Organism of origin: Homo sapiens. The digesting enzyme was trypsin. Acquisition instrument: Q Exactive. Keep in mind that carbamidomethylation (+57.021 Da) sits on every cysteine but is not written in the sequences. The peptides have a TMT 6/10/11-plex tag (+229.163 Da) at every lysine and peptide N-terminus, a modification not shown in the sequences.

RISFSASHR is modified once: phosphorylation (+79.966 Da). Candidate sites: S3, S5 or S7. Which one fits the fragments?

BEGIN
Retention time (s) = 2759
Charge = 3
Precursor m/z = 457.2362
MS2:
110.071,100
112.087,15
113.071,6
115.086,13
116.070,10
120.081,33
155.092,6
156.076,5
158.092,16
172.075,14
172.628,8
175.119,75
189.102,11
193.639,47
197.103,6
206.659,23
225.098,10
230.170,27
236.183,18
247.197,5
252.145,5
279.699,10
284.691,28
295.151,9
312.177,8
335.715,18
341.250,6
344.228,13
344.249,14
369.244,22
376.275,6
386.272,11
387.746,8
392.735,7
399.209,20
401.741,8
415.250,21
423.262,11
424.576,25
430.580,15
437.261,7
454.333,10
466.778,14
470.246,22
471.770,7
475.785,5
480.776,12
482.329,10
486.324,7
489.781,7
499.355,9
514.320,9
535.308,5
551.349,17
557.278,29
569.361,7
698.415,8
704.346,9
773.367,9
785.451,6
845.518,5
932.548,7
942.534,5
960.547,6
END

With the modification on S3 there is a fit to y5 at 557.278 and y6 at 704.346; with it on S5 there is not. Localization to S3 is in line with y3 at 399.209, y4 at 470.246 and y5 at 557.278; localization to S7 is not. The answer is S3, corresponding to RIS[+79.9663]FSASHR.

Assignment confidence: firm, 99%
What each peak is: 175.119 -> y1; 312.177 -> y2; 399.209 -> y3; 470.246 -> y4; 557.278 -> y5; 704.346 -> y6; 386.272 -> b1; 193.639 -> b1(2+); 499.355 -> b2; 158.092 -> y1-NH3; 295.151 -> y2-NH3; 773.367 -> y7-H3PO4; 482.329 -> b2-NH3; 284.691 -> b3-H3PO4(2+); 401.741 -> b5-H3PO4(2+); 437.261 -> b6-H3PO4(2+); 960.547 -> b7-H3PO4; 480.776 -> b7-H3PO4(2+); 424.576 -> parent-H3PO4(3+); 197.103 -> internal SH-CO; 225.098 -> internal SH; 110.071 -> immonium H; 112.087 -> immonium R-NH3; 120.081 -> immonium F; 230.170 -> whole tag